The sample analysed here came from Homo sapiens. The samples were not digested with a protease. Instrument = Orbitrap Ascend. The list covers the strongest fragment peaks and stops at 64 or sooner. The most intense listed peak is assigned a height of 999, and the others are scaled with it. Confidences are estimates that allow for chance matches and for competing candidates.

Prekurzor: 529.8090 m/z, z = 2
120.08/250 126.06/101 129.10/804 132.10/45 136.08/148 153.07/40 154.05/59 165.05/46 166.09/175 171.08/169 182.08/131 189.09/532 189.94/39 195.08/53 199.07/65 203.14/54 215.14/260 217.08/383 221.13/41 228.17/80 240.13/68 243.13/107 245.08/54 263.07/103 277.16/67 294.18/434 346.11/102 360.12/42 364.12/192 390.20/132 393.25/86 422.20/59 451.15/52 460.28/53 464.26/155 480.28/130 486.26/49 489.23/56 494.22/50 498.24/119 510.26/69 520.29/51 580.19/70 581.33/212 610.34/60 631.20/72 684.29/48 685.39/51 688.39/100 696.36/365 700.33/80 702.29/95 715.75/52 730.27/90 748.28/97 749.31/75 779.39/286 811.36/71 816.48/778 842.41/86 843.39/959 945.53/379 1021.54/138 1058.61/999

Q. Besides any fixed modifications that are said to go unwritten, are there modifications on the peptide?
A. Nope.

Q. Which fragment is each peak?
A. y1 = 132.10, y2 = 203.14, a2 = 215.14, b2 = 243.13, y4 = 460.28, b8(2+) = 464.26, b4 = 486.26, b5-H2O = 581.33, y6 = 688.39, y7 = 816.48, y8 = 945.53, prec = 1058.61

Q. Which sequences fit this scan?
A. IEKDLKEAL
Posterior probability: 0.99
Probable second peptide in the scan: SEM(ox)DTSVKF (2+, m/z 530.24): y1 = 166.09, b2 = 217.08, y2 = 294.18, b3 = 364.12, y3 = 393.25, y4 = 480.28, b5 = 580.19, y6 = 696.36, y7 = 843.39